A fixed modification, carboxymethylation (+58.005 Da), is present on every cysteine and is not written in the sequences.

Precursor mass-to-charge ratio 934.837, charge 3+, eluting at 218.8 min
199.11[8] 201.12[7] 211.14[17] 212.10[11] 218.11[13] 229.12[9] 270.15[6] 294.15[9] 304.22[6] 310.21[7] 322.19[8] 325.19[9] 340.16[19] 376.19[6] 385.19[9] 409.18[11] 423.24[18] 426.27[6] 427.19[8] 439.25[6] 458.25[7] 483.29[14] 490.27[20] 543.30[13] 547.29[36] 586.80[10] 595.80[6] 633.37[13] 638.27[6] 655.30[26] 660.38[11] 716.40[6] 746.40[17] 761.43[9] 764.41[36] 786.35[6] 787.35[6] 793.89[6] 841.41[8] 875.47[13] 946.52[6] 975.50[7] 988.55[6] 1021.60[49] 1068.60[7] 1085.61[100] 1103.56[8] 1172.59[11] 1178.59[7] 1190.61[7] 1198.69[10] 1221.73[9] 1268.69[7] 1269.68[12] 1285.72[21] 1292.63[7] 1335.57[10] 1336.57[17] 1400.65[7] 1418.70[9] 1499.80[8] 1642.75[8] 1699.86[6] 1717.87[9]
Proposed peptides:
1. AIHTPLMPNQSIDVSLPLNTLGPVM[+15.9949]K [99%]
Chemical formula: C124H208N32O37S2 | Calculated mass: 2801.4820 Da | Explained intensity: 78% | Bonds covered: 19 of 25 | Cleavage: one end was not made by the enzyme
Peaks accounted for:
- int(TP), 199.11
- int(SI), 201.12
- int(PL), 211.14
- int(PN), 212.10
- int(ID), 229.12
- y2, 294.15
- b3, 322.19
- int(PLN), 325.19
- int(PNQ), 340.16
- y3-NH3, 376.19
- b4, 423.24
- y4-CH4SO, 426.27
- int(PNQS), 427.19
- y5-CH4SO, 483.29
- y4, 490.27
- y10²⁺, 543.30
- y5, 547.29
- b11-H2O²⁺, 586.80
- b11²⁺, 595.80
- b6, 633.37
- int(PNQSID), 655.30
- y6, 660.38
- b7-H2O, 746.40
- y7, 761.43
- b7, 764.41
- b15-H2O²⁺, 793.89
- y8, 875.47
- b9, 975.50
- y9, 988.55
- y10-CH4SO, 1021.60
- y10-NH3, 1068.60
- y10, 1085.61
- b10, 1103.56
- b11-H2O, 1172.59
- b11, 1190.61
- y11, 1198.69
- y12-NH3, 1268.69
- y12, 1285.72
- b13, 1418.70
- y14, 1499.80
- b16-H2O, 1699.86
- b16, 1717.87

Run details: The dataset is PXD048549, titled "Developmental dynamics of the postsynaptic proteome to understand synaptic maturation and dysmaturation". The study covers Callithrix jacchus and Mus musculus. Sample conditions: health: normal; time: adult; extract: postsynaptic density fraction. Protease used: trypsin. Instrument = Q Exactive HF-X; fragmentation = HCD.